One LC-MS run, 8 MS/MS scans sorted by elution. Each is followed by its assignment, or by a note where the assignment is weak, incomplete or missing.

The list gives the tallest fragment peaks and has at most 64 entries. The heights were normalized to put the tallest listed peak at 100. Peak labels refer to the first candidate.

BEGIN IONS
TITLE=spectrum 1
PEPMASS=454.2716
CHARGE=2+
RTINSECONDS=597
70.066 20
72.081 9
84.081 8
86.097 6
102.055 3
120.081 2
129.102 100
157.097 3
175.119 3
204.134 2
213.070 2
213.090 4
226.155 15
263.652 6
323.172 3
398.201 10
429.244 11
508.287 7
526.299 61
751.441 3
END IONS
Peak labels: 204.134 y2, 429.244 y4, 526.299 y5, 263.652 y5++, 751.441 y7, 157.097 b2, 129.102 a2, 226.155 a3, 323.172 int PPQ, 70.066 Imm-P, 72.081 Imm-V, 84.081 Imm-K-NH3
Proposed peptide: GVPKPPQGK
Certainty: leaning
Alternative assignments: none

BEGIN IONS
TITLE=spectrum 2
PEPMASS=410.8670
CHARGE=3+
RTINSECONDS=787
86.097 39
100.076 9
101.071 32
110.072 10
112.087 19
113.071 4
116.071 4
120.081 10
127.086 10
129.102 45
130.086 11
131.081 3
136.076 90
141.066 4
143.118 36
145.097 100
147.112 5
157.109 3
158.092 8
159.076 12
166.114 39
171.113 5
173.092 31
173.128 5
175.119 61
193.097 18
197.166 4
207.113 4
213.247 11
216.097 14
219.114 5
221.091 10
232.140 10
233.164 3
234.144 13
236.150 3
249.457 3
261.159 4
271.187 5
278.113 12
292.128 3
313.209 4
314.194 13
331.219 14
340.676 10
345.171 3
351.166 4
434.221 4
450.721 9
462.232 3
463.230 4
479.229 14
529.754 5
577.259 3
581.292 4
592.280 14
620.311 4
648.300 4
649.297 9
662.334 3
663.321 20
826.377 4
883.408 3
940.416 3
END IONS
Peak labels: 175.119 y1, 331.219 y2, 166.114 y2++, 340.676 y5++, 450.721 y7++, 479.229 y8++, 529.754 y9++, 173.092 b2, 157.109 y1-H2O, 158.092 y1-NH3, 313.209 y2-H2O, 314.194 y2-NH3, 592.280 y4-NH3, 662.334 y5-H2O, 663.321 y5-NH3, 826.377 y6-NH3, 883.408 y7-NH3, 940.416 y8-NH3, 145.097 a2, 131.081 int TG-CO, 141.066 int TG-H2O, 159.076 int TG, 193.097 int GY-CO, 216.097 int TGG, 221.091 int GY, 278.113 int GGY, 292.128 int GYA, 112.087 Imm-R-NH3, 136.076 Imm-Y
Proposed peptide: ATTGGYAYDRR
Certainty: fairly confident
Alternative assignments: none
Modified residues: none
Theoretical neutral mass: 1229.5789 Da
Matched intensity: 62%
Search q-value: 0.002
Residues whose order the peaks leave open: A1-T2, G5-Y6, A7-D9

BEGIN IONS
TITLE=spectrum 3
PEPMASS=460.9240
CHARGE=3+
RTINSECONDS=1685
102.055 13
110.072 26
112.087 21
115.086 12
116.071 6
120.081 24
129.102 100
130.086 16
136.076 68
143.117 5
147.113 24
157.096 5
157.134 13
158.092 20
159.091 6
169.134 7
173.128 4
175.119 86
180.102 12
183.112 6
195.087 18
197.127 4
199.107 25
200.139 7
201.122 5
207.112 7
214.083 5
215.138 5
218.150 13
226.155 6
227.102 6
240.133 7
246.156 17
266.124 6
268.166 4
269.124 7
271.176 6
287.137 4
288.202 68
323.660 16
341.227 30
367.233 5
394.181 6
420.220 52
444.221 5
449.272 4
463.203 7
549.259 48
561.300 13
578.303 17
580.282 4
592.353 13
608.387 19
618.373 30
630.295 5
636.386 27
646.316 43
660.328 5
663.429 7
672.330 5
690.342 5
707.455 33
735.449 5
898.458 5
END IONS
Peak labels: 175.119 y1, 420.220 y4, 549.259 y5, 646.316 y6, 323.660 y6++, 341.227 b3, 268.166 b5++, 636.386 b6, 735.449 b7, 158.092 y1-NH3, 618.373 b6-H2O, 157.134 a2, 608.387 a6, 707.455 a7, 102.055 Imm-E, 112.087 Imm-R-NH3
Proposed peptide: AIRPPTVPEGTSR
Certainty: fairly confident
Alternative assignments: none
Modified residues: none
Theoretical neutral mass: 1379.7521 Da
Matched intensity: 42%
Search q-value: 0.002
Residues whose order the peaks leave open: A1-R3, G10-S12

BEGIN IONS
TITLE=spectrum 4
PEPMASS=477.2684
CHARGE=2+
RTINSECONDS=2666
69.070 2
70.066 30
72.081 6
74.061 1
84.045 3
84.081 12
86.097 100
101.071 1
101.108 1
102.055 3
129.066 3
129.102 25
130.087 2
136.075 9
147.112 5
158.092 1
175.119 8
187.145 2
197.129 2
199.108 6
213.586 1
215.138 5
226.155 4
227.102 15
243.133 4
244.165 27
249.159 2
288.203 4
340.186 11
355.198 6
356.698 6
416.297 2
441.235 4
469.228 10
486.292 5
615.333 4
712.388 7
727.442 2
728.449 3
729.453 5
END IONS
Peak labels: 147.112 y1, 244.165 y2, 486.292 y4, 615.333 y5, 712.388 y6, 356.698 y6++, 129.066 b2, 129.102 y1-H2O, 130.087 y1-NH3, 226.155 y2-H2O, 355.198 y3-H2O, 101.071 a2, 199.108 int PE-CO, 215.138 int EL-CO, 227.102 int PE, 243.133 int EL, 340.186 int LPE, 469.228 int PELE, 70.066 Imm-P, 84.045 Imm-E-H2O, 84.081 Imm-K-NH3, 86.097 Imm-L/I, 101.108 Imm-K, 102.055 Imm-E
Proposed peptide: AGLPELEPK
Certainty: fairly confident
Alternative assignments: none
Modified residues: none
Theoretical neutral mass: 952.5229 Da
Matched intensity: 84%
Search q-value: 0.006
Residues whose order the peaks leave open: A1-G2, L6-E7

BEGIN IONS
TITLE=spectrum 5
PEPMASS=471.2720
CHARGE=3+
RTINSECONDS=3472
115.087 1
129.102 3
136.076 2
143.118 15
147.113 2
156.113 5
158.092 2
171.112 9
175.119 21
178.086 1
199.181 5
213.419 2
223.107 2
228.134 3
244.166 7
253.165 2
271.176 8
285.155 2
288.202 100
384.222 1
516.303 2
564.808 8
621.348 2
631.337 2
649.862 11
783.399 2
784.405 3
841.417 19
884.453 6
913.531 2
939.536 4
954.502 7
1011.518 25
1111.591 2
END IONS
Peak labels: 175.119 y1, 288.202 y2, 631.337 y5, 564.808 y11++, 621.348 y12++, 649.862 y13++, 171.112 b2, 158.092 y1-NH3, 271.176 y2-NH3, 884.453 y8-NH3, 1111.591 y11-NH3, 143.118 a2, 228.134 int GLG, 285.155 int GLGG
Proposed peptide: IGLGGLGGRDLDLR
Certainty: fairly confident
Alternative assignments: none
Modified residues: none
Theoretical neutral mass: 1410.7943 Da
Matched intensity: 66%
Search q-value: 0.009
Residues whose order the peaks leave open: G4-R9, D10-D12

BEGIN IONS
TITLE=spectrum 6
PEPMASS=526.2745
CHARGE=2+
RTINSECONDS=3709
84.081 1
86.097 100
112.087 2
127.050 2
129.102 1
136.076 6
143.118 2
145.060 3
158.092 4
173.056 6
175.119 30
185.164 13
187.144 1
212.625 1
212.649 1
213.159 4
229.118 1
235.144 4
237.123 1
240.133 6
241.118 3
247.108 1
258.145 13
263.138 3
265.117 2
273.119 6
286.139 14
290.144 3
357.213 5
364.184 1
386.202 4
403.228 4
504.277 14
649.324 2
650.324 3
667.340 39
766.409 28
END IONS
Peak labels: 175.119 y1, 290.144 y2, 403.228 y3, 258.145 b3, 649.324 b6, 158.092 y1-NH3, 273.119 y2-NH3, 386.202 y3-NH3, 240.133 b3-H2O, 229.118 int LD, 286.139 int AVD, 86.097 Imm-L/I, 112.087 Imm-R-NH3, 136.076 Imm-Y
Proposed peptide: SAVDYLLDR
Certainty: tentative
Alternative assignments: none

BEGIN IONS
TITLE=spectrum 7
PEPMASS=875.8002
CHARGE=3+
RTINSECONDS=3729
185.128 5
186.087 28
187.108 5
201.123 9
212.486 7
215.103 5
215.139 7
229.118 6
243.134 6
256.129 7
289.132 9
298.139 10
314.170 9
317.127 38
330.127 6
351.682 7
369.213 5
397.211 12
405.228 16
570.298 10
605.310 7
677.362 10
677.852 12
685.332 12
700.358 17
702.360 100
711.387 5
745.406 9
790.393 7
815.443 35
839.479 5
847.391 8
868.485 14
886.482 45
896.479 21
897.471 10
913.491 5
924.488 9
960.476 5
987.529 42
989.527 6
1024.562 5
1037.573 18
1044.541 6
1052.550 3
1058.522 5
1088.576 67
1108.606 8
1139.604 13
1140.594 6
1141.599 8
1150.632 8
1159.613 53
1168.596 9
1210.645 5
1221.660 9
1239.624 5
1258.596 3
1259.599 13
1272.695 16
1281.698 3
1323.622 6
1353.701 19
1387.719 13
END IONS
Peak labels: none
Proposed peptide: no reliable match

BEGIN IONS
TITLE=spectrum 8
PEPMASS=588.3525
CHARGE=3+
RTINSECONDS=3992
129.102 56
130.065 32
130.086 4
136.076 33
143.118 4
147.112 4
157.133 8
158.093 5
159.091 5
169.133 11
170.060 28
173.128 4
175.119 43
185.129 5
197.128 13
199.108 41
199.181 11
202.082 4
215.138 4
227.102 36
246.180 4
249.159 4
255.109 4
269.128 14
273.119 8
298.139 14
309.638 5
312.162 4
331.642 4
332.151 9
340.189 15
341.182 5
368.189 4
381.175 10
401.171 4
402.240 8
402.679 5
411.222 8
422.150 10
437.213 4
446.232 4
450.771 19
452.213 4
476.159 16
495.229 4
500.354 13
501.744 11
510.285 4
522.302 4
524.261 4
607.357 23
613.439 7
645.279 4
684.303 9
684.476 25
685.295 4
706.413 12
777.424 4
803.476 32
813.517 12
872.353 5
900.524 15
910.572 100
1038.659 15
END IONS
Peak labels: none
Proposed peptide: no reliable match

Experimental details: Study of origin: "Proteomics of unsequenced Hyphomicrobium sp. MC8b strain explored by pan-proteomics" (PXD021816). Species sampled: Hyphomicrobium sp. MC8b. Differential label-free shotgun proteomics of the unsequenced dichloromethane-degrading bacterium Hyphomicrobium sp. MC8b grown with dichloromethane or methanol as sole carbon source (five biological replicates each in the study), searched against a pan-proteome database of 13 Hyphomicrobium genomes. The aim was to identify proteins needed for dichloromethane degradation, notably the DcmA dehalogenase. Cell pellets lysed in LDS buffer with bead beating; short SDS-PAGE, single gel band in-gel trypsin digestion; nanoLC C18 90-min gradient on Q Exactive HF, Top20 data-dependent HCD, label-free quantification. The sample: strain: MC8b; material: cells; medium: mineral minimal medium; time: exponential phase; genome: PRJEB40967. Proteins were subjected to digestion with trypsin. The experiment used Q Exactive HF as its mass spectrometer.